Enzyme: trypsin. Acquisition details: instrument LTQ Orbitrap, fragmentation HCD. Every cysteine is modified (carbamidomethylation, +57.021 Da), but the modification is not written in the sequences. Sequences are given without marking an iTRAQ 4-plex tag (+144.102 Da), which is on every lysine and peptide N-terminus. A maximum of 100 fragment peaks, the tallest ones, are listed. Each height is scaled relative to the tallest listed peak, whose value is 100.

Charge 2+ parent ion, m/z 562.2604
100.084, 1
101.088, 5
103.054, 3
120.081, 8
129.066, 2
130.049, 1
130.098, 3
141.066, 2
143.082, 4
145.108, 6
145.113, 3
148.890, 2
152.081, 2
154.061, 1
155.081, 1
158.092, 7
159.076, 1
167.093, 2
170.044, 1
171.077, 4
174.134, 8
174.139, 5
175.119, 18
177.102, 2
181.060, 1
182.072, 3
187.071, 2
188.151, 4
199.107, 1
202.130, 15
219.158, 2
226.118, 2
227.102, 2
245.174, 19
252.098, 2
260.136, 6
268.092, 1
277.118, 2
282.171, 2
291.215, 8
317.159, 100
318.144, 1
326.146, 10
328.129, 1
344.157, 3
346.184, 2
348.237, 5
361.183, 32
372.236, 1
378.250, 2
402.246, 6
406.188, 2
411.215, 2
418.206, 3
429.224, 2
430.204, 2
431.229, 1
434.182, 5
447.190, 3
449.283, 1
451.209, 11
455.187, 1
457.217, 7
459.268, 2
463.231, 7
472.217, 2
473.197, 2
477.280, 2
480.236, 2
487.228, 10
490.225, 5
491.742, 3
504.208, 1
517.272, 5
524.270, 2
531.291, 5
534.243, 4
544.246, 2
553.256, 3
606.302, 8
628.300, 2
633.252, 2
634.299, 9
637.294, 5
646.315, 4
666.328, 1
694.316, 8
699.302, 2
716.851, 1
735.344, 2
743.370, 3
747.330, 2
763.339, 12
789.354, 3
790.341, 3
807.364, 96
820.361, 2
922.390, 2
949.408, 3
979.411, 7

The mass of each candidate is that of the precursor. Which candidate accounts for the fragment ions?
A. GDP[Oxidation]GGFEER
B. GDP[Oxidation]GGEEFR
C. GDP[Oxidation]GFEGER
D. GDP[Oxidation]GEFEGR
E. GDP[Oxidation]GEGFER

C, that is, GDP[Oxidation]GFEGER.

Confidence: 0.90
Peak labels: y(1) +R at 175.119 | y(3) +GE at 361.183 | y(4) +E at 490.225 | y(5) +F at 637.294 | y(6) +G at 694.316 | y(7) +P[Oxidation] at 807.364 | y(8) +D at 922.390 | b(1) +G at 202.130 | b(2) +D at 317.159 | b(3) +P[Oxidation] at 430.204 | b(4) +G at 487.228 | b(5) +F at 634.299 | b(6) +E at 763.339 | b(7) +G at 820.361 | b(8) +E at 949.408 | y(1)-NH3 at 158.092 | y(3)-NH3 at 344.157 | y(4)-H2O at 472.217 | y(4)-NH3 at 473.197 | y(7)-H2O at 789.354 | y(7)-NH3 at 790.341 | a(1) at 174.134 | a(5) at 606.302 | a(6) at 735.344 | precursor-H2O++ at 553.256 | internal P[Oxidation]G-CO at 143.082 | internal EG-CO at 159.076 | internal P[Oxidation]G at 171.077 | internal EG at 187.071 | internal FE at 277.118 | internal P[Oxidation]GF at 318.144 | internal P[Oxidation]GFE at 447.190 | internal P[Oxidation]GFEG at 504.208 | internal P[Oxidation]GFEGE at 633.252 | Imm-F at 120.081 | cleaved tag at 145.108